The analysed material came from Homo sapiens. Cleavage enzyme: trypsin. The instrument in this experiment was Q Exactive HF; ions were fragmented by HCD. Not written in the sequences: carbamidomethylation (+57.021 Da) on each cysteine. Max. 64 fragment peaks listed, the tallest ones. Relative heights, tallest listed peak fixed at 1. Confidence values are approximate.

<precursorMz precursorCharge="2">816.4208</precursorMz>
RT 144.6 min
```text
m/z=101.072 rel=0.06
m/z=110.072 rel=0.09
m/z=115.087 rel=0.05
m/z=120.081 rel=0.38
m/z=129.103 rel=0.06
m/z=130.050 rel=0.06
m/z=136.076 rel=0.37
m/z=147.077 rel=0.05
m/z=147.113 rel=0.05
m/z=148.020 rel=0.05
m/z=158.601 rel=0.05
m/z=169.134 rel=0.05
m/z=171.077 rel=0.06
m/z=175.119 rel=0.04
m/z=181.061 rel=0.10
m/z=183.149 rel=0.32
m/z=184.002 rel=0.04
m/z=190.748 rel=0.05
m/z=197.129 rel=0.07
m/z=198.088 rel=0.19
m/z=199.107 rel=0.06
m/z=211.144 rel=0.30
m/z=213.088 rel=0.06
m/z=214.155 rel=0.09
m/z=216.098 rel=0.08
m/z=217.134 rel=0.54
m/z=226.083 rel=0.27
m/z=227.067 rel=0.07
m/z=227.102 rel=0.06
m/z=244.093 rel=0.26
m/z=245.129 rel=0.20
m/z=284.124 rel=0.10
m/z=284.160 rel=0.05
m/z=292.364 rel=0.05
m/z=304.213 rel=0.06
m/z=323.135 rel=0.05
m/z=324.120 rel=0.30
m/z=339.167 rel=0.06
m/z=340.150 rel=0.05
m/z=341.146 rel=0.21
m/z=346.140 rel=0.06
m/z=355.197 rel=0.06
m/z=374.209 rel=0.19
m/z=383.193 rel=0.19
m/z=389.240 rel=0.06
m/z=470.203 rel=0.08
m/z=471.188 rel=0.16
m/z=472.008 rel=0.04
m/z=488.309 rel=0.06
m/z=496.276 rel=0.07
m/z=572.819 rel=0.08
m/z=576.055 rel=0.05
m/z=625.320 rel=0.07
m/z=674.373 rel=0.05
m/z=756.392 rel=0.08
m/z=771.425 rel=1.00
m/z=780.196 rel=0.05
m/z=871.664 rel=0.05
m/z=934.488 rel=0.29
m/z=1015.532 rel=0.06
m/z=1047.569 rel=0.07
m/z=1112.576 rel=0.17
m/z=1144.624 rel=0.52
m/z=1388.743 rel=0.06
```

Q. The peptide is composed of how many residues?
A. Number of residues: 14.

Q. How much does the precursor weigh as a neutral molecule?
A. By the relation M = (m/z − 1.00728) × 2, M is 1630.827 Da.

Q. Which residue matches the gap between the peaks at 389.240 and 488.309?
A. The step is 99.069; valine (V) has residue mass 99.068 and matches it.

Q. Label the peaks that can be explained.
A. 147.113: y1 | 389.240: y3 | 488.309: y4 | 674.373: y6 | 771.425: y7 | 934.488: y8 | 1047.569: y9 | 1144.624: y10 | 572.819: y10²⁺ | 1388.743: y12 | 244.093: b2 | 341.146: b3 | 129.103: y1-H2O | 226.083: b2-H2O | 227.067: b2-NH3 | 323.135: b3-H2O | 324.120: b3-NH3 | 470.203: b4-H2O | 471.188: b4-NH3 | 101.072: a1 | 216.098: a2 | 183.149: int PL-CO | 211.144: int PL | 213.088: int DP | 217.134: int PF-CO | 245.129: int PF | 284.124: int PGE | 374.209: int PLY | 383.193: int PGEV | 496.276: int PGEVL | 625.320: int PGEVLE | 120.081: imm. F | 136.076: imm. Y

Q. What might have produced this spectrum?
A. QDPFPLYPGEVLEK (firm)